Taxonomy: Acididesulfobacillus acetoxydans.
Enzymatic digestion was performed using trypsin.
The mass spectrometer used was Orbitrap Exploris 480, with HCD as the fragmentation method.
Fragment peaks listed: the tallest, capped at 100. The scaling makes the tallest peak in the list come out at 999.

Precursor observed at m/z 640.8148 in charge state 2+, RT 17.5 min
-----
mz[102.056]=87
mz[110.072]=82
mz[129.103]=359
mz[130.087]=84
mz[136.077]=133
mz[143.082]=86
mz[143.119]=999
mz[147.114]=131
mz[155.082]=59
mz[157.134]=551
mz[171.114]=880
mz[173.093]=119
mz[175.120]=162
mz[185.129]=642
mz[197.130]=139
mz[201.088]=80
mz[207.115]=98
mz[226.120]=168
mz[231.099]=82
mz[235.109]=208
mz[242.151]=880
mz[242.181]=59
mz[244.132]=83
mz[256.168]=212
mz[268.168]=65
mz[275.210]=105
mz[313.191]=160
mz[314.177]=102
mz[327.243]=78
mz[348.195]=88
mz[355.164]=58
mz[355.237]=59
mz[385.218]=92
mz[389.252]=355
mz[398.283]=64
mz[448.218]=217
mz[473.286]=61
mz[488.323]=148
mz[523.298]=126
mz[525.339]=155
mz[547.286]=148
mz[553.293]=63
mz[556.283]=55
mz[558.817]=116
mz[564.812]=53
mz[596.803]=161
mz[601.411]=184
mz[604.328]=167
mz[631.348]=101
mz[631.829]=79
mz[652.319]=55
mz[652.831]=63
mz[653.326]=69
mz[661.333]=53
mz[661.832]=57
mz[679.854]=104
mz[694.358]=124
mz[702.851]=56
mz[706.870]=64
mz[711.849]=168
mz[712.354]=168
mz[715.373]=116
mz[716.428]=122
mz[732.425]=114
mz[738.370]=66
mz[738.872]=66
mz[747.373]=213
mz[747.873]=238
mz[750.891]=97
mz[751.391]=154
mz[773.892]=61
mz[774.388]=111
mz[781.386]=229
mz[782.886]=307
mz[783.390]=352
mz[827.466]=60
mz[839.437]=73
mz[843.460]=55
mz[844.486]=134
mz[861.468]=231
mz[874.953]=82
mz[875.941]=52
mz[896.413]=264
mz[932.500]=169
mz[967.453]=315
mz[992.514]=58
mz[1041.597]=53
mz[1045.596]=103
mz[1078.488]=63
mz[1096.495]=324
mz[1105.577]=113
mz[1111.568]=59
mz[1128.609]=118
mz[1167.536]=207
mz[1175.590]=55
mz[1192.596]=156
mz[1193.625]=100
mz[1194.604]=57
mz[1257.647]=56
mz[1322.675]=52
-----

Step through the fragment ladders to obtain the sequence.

The precursor, m/z 640.8148 with charge state 2+, has neutral mass 1279.615 Da.

y series, read from the C-terminus, beginning at water plus a proton (19.018):
y1 175.120: +156.102 = R
y(n) 448.218: +273.098 = possibly S + W (order not shown)
y(n) 547.286: +99.068 = V
y(n) 694.358: +147.072 = F
y(n) 781.386: +87.028 = S
y(n) 896.413: +115.027 = D
y(n) 967.453: +71.040 = A
y(n) 1096.495: +129.042 = E
y(n) 1167.536: +71.041 = A
Mass difference, last y ion to MH+: 113.09 = L/I

b fragments, read from the N-terminus, starting with one proton (1.007):
b2 185.129: +184.122 = possibly A + L/I (order not shown)
b3 314.177: +129.048 = E

Partial sequence: LAEADSFV<273.098>R. Mass does not tell L from I, so L stands for either.

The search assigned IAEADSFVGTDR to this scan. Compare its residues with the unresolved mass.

GTD weighs 273.096, for the gap of 273.098.
Total: 1279.604 Da calculated, 1279.615 Da from the precursor.

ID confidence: almost certain, 99%
Assigned peaks:
mz,ion
102.056,imm(E)
157.134,a2
175.120,y1
185.129,b2
314.177,b3
448.218,y4
547.286,y5
694.358,y6
781.386,y7
896.413,y8
967.453,y9
1078.488,y10-18
1096.495,y10
1167.536,y11
Probable second peptide in the scan: GLALAATESNM(+15.99)QDLVNKK (3+), giving y1 147.114, b2 171.114, b3 242.151, y2 275.210, b4 355.237, y3 389.252, y4 488.323, y5 601.411, y9 1105.577